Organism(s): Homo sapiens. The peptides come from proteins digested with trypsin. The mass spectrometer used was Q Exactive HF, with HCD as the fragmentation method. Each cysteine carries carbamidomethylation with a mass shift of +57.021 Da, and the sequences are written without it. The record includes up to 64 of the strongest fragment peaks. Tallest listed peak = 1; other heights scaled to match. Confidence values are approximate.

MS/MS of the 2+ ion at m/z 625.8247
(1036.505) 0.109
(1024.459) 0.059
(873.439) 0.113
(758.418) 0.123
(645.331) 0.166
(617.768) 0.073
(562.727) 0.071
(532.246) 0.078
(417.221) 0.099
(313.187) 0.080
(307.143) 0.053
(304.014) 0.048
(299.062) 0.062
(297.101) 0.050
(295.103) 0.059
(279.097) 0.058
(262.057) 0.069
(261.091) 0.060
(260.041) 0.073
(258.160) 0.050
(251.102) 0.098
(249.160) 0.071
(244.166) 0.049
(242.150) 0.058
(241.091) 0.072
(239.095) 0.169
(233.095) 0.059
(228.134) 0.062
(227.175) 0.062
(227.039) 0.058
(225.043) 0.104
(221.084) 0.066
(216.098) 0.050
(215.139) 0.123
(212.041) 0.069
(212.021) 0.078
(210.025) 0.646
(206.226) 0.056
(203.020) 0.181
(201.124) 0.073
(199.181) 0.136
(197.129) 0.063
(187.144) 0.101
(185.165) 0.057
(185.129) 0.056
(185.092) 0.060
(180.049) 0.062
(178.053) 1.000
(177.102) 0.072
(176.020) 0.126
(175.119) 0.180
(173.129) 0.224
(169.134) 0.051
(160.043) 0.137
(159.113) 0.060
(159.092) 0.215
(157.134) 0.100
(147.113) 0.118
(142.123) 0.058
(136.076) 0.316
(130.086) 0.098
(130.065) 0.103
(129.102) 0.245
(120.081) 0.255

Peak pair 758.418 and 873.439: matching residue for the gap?
A gap of 115.021 fits aspartate (D), residue mass 115.027.

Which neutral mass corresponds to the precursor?
Computed: 1249.635 Da. Method: (m/z − 1.00728) × 2.

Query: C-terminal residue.
Residue: arginine (R).

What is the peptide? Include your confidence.
LTYDILDQNR
Conf.: very strong, 99%

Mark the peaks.
| m/z | ion |
|---|---|
| 136.076 | imm(Y) |
| 175.119 | y1 |
| 645.331 | y5 |
| 758.418 | y6 |
| 215.139 | b2 |
| 873.439 | y7 |
| 1036.505 | y8 |
| 187.144 | a2 |
| 417.221 | y3 |
| 532.246 | y4 |
| 197.129 | b2-H2O |